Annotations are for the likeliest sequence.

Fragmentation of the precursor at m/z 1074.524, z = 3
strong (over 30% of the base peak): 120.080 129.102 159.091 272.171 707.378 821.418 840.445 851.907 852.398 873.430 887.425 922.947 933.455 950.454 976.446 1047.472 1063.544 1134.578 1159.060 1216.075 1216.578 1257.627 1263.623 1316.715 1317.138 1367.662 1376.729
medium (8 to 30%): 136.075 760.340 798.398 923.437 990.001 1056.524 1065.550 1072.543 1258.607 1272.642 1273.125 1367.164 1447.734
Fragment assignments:
129.10  y1-18
136.08  Y immonium
707.38  y7
760.34  b6
821.42  y8
851.91  b15(2+)
873.43  b7
887.43  b16(2+)
922.95  b17(2+)
923.44  y18-17(2+)
950.45  y9
976.45  b8
1047.47  b9
1063.54  y10
1134.58  y11
1257.63  b11
1263.62  y12
1376.73  y13
1447.73  y14
Candidate: IHQYSMLCAPITSQEAAIEALENGTSAMLK as its M+1 isotope
Assignment confidence: leaning, 70%
Next best: IHQYSMLCAPITSQ(+0.98)EAAIEALENGTSAMLK (doubtful, 20%)
The extra dalton could be deamidation or an isotope peak.
Protein: Aminotransferase (Amuc_1771, B2UMN3) | Species: Akkermansia muciniphila | Measured neutral mass: 3220.550 Da (M+1 peak)

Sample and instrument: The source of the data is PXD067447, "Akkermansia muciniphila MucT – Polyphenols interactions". Species sampled: Akkermansia muciniphila ATCC BAA-835. Sample details: strain: MucT (ATCC BAA-835); material: cells; medium: basal medium; treatment: vehicle control; time: 21 h. Digestion protease: trypsin. Peptides were fragmented with HCD and the spectra were recorded on Orbitrap Exploris 480.